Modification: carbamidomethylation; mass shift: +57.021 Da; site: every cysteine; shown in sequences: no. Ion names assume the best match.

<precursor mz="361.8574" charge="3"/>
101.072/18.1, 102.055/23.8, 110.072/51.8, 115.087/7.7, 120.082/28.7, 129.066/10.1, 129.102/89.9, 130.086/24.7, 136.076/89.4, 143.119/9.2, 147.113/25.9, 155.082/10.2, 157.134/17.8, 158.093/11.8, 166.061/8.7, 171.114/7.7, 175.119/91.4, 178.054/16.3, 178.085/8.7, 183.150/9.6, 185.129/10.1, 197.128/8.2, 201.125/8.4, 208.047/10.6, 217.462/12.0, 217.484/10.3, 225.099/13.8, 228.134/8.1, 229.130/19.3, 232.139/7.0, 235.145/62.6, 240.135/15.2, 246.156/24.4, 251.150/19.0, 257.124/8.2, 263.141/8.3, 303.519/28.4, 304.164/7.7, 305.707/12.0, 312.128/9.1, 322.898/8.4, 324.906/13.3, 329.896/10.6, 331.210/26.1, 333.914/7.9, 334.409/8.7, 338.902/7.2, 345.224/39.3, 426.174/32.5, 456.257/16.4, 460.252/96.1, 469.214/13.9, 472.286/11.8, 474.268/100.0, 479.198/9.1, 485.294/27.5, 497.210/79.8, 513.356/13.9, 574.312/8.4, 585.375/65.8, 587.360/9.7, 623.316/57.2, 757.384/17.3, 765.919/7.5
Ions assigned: {"y1": 175.119, "y2": 246.156, "y3": 345.224, "y4": 474.268, "y5": 587.360, "b2": 225.099, "b3": 312.128, "b4": 426.174, "b5": 497.210, "y1-NH3": 158.093, "y2-NH3": 229.130, "y4-H2O": 456.257, "b5-H2O": 479.198, "a5": 469.214, "imm(E)": 102.055, "imm(H)": 110.072}
Peptide call: HSSNALEVAR (prob. 0.99)
Modifications: none; Formula: C44H74N16O16; Mass error: +3.2 ppm; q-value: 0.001

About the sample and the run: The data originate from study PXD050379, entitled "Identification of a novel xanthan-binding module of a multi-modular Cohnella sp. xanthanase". This one is from Cohnella sp. Culture supernatants in LDS buffer, short NuPAGE run, in-gel trypsin digestion; nanoLC C18 110 min gradient on Q Exactive HF-X, positive DDA HCD; MaxQuant LFQ. The digest was prepared with trypsin. Fragmentation method: HCD.